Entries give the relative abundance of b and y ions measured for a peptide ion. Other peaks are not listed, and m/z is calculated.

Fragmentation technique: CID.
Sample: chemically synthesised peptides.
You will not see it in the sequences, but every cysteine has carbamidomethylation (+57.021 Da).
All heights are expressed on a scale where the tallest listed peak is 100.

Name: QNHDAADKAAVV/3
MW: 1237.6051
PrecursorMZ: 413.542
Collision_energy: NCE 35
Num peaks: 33
118.086 3 y_1
190.587 1 b_3²⁺
217.155 3 y_2
243.109 1 b_2
244.166 1 y_5²⁺
248.101 3 b_4²⁺
283.620 8 b_5²⁺
288.192 1 y_3
301.679 1 y_6²⁺
319.138 4 b_6²⁺
337.198 2 y_7²⁺
359.229 8 y_4
372.716 2 y_8²⁺
376.652 7 b_7²⁺
380.168 2 b_3
430.230 1 y_9²⁺
440.699 1 b_8²⁺
476.218 2 b_9²⁺
487.324 2 y_5
495.195 3 b_4
498.759 1 y_10²⁺
511.736 12 b_10²⁺
561.270 100 b_11²⁺
566.232 2 b_5
602.351 11 y_6
637.269 2 b_6
673.388 7 y_7
744.425 2 y_8
752.296 3 b_7
859.452 1 y_9
880.391 1 b_8
951.428 1 b_9
1022.465 1 b_10

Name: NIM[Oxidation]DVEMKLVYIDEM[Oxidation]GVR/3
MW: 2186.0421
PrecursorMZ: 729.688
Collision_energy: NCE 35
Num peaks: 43
228.134 3 b_2
239.626 2 y_4²⁺
274.187 4 y_2
304.147 1 y_5²⁺
331.209 20 y_3
361.661 2 y_6²⁺
375.170 3 b_3
418.203 6 y_7²⁺
478.244 16 y_4
489.225 19 b_8²⁺
490.197 2 b_4
499.734 24 y_8²⁺
545.767 70 b_9²⁺
549.268 7 y_9²⁺
589.265 9 b_5
595.301 92 b_10²⁺
605.810 4 y_10²⁺
607.287 26 y_5
669.858 9 y_11²⁺
676.833 84 b_11²⁺
718.308 15 b_6
722.314 71 y_6
735.378 1 y_12²⁺
790.889 5 b_13²⁺
835.398 49 y_7
849.348 8 b_7
849.434 8 y_14²⁺
855.410 13 b_14²⁺
906.947 6 y_15²⁺
928.928 42 b_15²⁺
957.438 29 b_16²⁺
977.443 15 b_8
980.465 46 y_16²⁺
998.461 100 y_8
1006.973 92 b_17²⁺
1090.527 25 b_9
1097.530 16 y_9
1189.596 38 b_10
1210.614 2 y_10
1352.659 6 b_11
1465.743 6 b_12
1580.770 1 b_13
1709.812 1 b_14

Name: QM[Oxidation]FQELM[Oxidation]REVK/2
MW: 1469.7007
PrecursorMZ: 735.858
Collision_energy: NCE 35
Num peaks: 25
246.181 12 y_2
276.101 7 b_2
339.684 2 y_5²⁺
375.224 4 y_3
396.226 1 y_6²⁺
423.170 4 b_3
460.747 5 y_7²⁺
524.776 4 y_8²⁺
531.325 5 y_4
551.228 3 b_4
598.311 7 y_9²⁺
613.271 22 b_9²⁺
662.805 29 b_10²⁺
671.828 100 y_10²⁺
678.360 8 y_5
680.271 10 b_5
791.444 8 y_6
920.487 3 y_7
940.390 2 b_7
1048.546 2 y_8
1096.491 4 b_8
1195.614 7 y_9
1225.534 17 b_9
1324.602 6 b_10
1342.649 3 y_10

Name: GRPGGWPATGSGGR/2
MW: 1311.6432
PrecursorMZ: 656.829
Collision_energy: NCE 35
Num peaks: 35
214.130 15 b_2
232.140 1 y_2
289.162 2 y_3
303.154 1 y_7²⁺
311.183 1 b_3
354.682 2 b_7²⁺
368.204 2 b_4
376.194 3 y_4
390.201 1 b_8²⁺
425.226 4 b_5
433.215 6 y_5
440.725 2 b_9²⁺
444.720 2 y_9²⁺
469.236 1 b_10²⁺
473.230 4 y_10²⁺
512.752 1 b_11²⁺
534.263 7 y_6
541.262 4 b_12²⁺
550.268 40 y_12²⁺
569.773 2 b_13²⁺
605.300 6 y_7
611.305 29 b_6
628.318 14 y_13²⁺
702.353 81 y_8
708.358 2 b_7
779.395 11 b_8
880.442 10 b_9
888.432 7 y_9
937.464 5 b_10
945.454 6 y_10
1002.475 6 y_11
1024.496 5 b_11
1081.517 10 b_12
1099.528 100 y_12
1138.539 13 b_13

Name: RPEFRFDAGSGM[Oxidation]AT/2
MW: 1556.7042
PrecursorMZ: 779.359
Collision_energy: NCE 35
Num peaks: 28
254.161 25 b_2
338.138 1 y_3
383.204 12 b_3
474.738 25 b_7²⁺
482.192 2 y_5
510.257 3 b_8²⁺
530.272 93 b_4
539.213 5 y_6
582.283 1 b_10²⁺
588.261 2 y_11²⁺
610.250 25 y_7
684.312 13 b_12²⁺
686.373 12 b_5
701.309 12 y_13²⁺
719.830 100 b_13²⁺
833.442 3 b_6
872.345 1 y_9
948.469 47 b_7
1019.506 2 b_8
1028.447 3 y_10
1076.527 2 b_9
1163.559 1 b_10
1175.515 16 y_11
1220.581 1 b_11
1304.558 12 y_12
1367.616 1 b_12
1401.610 5 y_13
1438.653 1 b_13

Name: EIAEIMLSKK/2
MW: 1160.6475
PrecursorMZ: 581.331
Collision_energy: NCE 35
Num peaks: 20
243.134 15 b_2
275.208 5 y_2
314.171 11 b_3
360.228 4 y_6²⁺
362.240 22 y_3
443.214 13 b_4
460.268 79 y_8²⁺
475.324 25 y_4
508.278 3 b_9²⁺
516.810 19 y_9²⁺
556.298 10 b_5
606.364 58 y_5
687.338 12 b_6
719.448 61 y_6
800.422 9 b_7
848.491 35 y_7
887.454 6 b_8
919.528 100 y_8
1015.549 9 b_9
1032.612 1 y_9

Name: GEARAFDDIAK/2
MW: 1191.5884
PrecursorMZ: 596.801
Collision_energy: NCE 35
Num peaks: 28
187.071 1 b_2
218.150 10 y_2
243.127 1 b_5²⁺
258.108 1 b_3
281.148 1 y_5²⁺
316.661 1 b_6²⁺
331.234 34 y_3
374.175 1 b_7²⁺
390.200 1 y_7²⁺
414.210 3 b_4
431.688 2 b_8²⁺
446.261 29 y_4
468.251 2 y_8²⁺
485.247 2 b_5
488.230 3 b_9²⁺
503.769 100 y_9²⁺
523.749 2 b_10²⁺
561.288 8 y_5
568.291 15 y_10²⁺
632.315 3 b_6
708.356 3 y_6
747.342 41 b_7
779.393 4 y_7
862.369 69 b_8
935.495 1 y_8
975.453 26 b_9
1006.532 1 y_9
1046.490 36 b_10

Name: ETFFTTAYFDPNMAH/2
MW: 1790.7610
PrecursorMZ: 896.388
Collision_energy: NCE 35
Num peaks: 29
358.154 1 y_3
378.166 3 b_3
416.176 1 y_7²⁺
472.197 1 y_4
525.234 3 b_4
533.227 1 y_9²⁺
569.250 44 y_5
583.750 1 y_10²⁺
626.282 3 b_5
634.274 2 y_11²⁺
684.277 48 y_6
707.808 2 y_12²⁺
727.330 3 b_6
781.343 15 y_13²⁺
798.367 12 b_7
831.345 70 y_7
961.430 15 b_8
994.409 100 y_8
1065.446 37 y_9
1108.499 13 b_9
1166.494 28 y_10
1223.526 17 b_10
1267.541 22 y_11
1320.578 1 b_11
1414.610 6 y_12
1434.621 1 b_12
1561.678 1 y_13
1565.662 1 b_13
1636.699 1 b_14

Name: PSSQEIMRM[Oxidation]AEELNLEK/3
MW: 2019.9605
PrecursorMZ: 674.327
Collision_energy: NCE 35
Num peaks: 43
195.123 1 y_3²⁺
252.145 1 y_4²⁺
272.124 2 b_3
276.155 3 y_2
373.208 2 y_6²⁺
389.239 7 y_3
400.183 5 b_4
437.729 2 y_7²⁺
465.229 7 b_8²⁺
473.248 3 y_8²⁺
503.282 7 y_4
529.225 9 b_5
538.747 4 b_9²⁺
574.265 11 b_10²⁺
616.366 12 y_5
624.816 18 y_10²⁺
638.787 22 b_11²⁺
642.309 21 b_6
690.336 17 y_11²⁺
703.308 12 b_12²⁺
745.409 13 y_6
746.879 27 y_12²⁺
759.850 9 b_13²⁺
773.350 5 b_7
811.400 29 y_13²⁺
816.871 9 b_14²⁺
873.413 11 b_15²⁺
874.452 14 y_7
875.429 26 y_14²⁺
918.945 100 y_15²⁺
929.451 7 b_8
937.935 7 b_16²⁺
945.489 7 y_8
962.461 80 y_16²⁺
1076.486 2 b_9
1092.524 3 y_9
1147.523 1 b_10
1248.625 1 y_10
1276.566 1 b_11
1379.666 1 y_11
1405.609 1 b_12
1518.693 1 b_13
1632.736 1 b_14

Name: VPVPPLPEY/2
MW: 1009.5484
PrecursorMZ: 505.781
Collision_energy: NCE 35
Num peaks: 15
182.081 46 y_1
197.128 1 b_2
296.197 6 b_3
311.124 3 y_2
393.250 7 b_4
408.177 72 y_3
490.302 6 b_5
521.261 1 y_4
603.386 85 b_6
618.313 2 y_5
700.439 7 b_7
715.366 9 y_6
814.435 1 y_7
829.482 100 b_8
911.487 1 y_8

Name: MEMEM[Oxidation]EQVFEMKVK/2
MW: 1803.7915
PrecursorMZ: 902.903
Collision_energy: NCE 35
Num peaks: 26
261.090 7 b_2
374.276 9 y_3
392.131 12 b_3
505.317 5 y_4
521.173 37 b_4
569.302 6 y_9²⁺
634.359 5 y_5
668.209 5 b_5
707.341 8 y_11²⁺
772.862 49 y_12²⁺
780.316 100 b_12²⁺
781.428 16 y_6
797.251 65 b_6
837.383 11 y_13²⁺
880.496 47 y_7
1008.555 22 y_8
1024.378 36 b_8
1137.597 1 y_9
1171.447 2 b_9
1284.633 28 y_10
1300.489 2 b_10
1413.675 11 y_11
1431.530 9 b_11
1544.716 3 y_12
1559.625 2 b_12
1658.693 10 b_13